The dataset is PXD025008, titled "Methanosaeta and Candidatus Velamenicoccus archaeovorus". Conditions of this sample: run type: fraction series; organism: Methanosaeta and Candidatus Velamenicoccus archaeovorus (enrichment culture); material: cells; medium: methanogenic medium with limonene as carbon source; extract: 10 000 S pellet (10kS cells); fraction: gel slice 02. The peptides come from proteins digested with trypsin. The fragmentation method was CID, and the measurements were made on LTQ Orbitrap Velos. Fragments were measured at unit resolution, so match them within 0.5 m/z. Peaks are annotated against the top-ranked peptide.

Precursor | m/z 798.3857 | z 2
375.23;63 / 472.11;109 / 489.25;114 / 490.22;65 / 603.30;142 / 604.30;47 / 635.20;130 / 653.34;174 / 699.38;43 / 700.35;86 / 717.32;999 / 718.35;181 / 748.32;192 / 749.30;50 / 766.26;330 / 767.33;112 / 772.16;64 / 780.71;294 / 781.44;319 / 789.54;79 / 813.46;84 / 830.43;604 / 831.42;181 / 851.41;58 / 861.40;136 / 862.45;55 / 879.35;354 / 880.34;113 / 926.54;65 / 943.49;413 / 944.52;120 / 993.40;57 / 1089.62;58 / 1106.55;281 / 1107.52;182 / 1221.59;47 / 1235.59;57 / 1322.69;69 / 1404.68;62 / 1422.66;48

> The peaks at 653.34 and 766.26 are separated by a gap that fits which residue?
The residue matching the gap of 112.92 is leucine or isoleucine (L/I), residue mass 113.08.

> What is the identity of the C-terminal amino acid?
Arginine (R).

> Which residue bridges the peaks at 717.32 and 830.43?
Gap: 113.11 | Match: leucine or isoleucine (L/I) | Residue mass: 113.08

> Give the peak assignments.
717.32 y6
830.43 y7
943.49 y8
879.35 b8
766.26 b7
1106.55 y9
748.32 b7-H2O
1107.52 b10
831.42 y7 iso1
718.35 y6 iso1
653.34 b6
603.30 y5
861.40 b8-H2O
635.20 b6-H2O
944.52 y8 iso1
489.25 y4
880.34 b8 iso1
767.33 b7 iso1
472.11 b5-H2O
700.35 y6-NH3
813.46 y7-NH3
789.54 precursor-H2O++
926.54 y8-NH3
375.23 y3
1404.68 b13-NH3
851.41 a8
993.40 b9
1235.59 y10
862.45 b8-H2O iso1
604.30 y5 iso1
1221.59 b11
699.38 y6-H2O

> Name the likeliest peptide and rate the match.
SGESEYLINNNTVR [almost certain]

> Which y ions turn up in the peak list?
y3, y4, y5, y6, y7, y8, y9 and y10.

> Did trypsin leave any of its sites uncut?
No site was missed.

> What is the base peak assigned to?
For m/z 717.32, the assignment is y6: the last 6 residues (NNNTVR), charge 1+.

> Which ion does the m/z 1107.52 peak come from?
Ion b10 is the peak at m/z 1107.52: the first 10 residues (SGESEYLINN), charge 1+.